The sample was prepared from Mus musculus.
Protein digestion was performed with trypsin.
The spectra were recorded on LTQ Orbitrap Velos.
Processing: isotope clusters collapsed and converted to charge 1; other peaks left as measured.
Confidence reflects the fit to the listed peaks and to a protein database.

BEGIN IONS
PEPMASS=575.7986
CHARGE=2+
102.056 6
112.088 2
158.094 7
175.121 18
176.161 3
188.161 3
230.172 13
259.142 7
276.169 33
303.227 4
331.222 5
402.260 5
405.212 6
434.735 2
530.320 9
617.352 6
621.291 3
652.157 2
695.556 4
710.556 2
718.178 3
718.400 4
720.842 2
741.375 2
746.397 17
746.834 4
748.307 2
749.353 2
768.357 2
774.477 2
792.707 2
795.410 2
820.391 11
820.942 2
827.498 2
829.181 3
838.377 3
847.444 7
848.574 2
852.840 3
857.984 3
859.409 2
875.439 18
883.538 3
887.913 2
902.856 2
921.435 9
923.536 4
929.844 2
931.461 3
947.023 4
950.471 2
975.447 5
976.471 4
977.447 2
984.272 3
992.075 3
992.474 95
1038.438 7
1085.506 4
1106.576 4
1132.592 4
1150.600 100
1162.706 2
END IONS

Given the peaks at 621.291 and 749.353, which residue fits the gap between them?
A gap of 128.062 fits glutamine (Q), residue mass 128.059.

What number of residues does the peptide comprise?
Residue count: 8.

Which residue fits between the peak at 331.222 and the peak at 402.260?
Difference 71.038, in line with alanine (A) (residue mass 71.037).

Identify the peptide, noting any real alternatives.
[+229.1629]-TAQSEETR [0.99]

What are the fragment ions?
102.056 [imm. E] | 112.088 [imm. R-NH3] | 158.094 [y1-NH3] | 175.121 [y1] | 230.172 [whole tag] | 259.142 [y2-NH3] | 276.169 [y2] | 303.227 [a1] | 331.222 [b1] | 402.260 [b2] | 405.212 [y3] | 530.320 [b3] | 617.352 [b4] | 621.291 [y5] | 718.400 [a5] | 746.397 [b5] | 749.353 [y6] | 820.391 [y7] | 847.444 [a6] | 875.439 [b6] | 1150.600 [prec]

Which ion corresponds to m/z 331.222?
The ion at m/z 331.222 is b1, corresponding to the first residue (T), charge 1+.

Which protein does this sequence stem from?
Calcium/calmodulin-dependent protein kinase type II subunit alpha (Camk2a, P11798), residues 446 to 453.

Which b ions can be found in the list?
b1, b2, b3, b4, b5 and b6.

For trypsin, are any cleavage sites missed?
No, none.